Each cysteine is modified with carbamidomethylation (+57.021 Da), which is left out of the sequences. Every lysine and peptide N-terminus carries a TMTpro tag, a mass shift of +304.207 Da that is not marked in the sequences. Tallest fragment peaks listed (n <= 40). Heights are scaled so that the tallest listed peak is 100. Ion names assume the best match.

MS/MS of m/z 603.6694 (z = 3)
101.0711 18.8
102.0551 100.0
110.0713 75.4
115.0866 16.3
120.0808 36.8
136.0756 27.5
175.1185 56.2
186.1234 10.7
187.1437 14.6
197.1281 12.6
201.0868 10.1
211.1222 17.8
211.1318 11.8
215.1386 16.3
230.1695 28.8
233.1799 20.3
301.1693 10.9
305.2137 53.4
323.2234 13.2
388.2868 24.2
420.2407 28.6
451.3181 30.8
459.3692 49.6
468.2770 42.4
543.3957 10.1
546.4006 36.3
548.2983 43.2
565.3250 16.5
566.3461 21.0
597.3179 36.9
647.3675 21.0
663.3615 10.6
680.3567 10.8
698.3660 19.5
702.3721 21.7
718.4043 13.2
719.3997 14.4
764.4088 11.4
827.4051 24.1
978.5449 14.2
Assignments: 175.1185 (y1 +R) | 420.2407 (b1 +D) | 548.2983 (b2 +Q) | 647.3675 (b3 +V) | 718.4043 (b4 +A) | 101.0711 (Imm-Q) | 102.0551 (Imm-E) | 120.0808 (Imm-F) | 305.2137 (cleaved tag)
Candidate sequences:
1) DQVANSAFVERLR (0.90)
PTMs: only the fixed ones
Calculated mass: 1807.9865 Da
Share of listed intensity explained: 35%
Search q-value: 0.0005
Protein match: Heat shock protein HSP 90-alpha (HSP90AA1, P07900)
Residues: 500-512
Taxon: Homo sapiens
Precursor neutral mass: 1807.986 Da

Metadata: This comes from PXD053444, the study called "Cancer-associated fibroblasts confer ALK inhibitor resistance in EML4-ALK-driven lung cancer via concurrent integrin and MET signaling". Sample from Homo sapiens. Recorded for this sample: run type: fraction series; extract: whole proteome (no phospho-enrichment); tmt channels: vehicle (DMSO) or ALK inhibitor (AL1), monoculture or coculture with fibroblasts, 4 replicates each; fraction: 11. Proteins were proteolysed with trypsin. Instrument and fragmentation method: Q Exactive, HCD.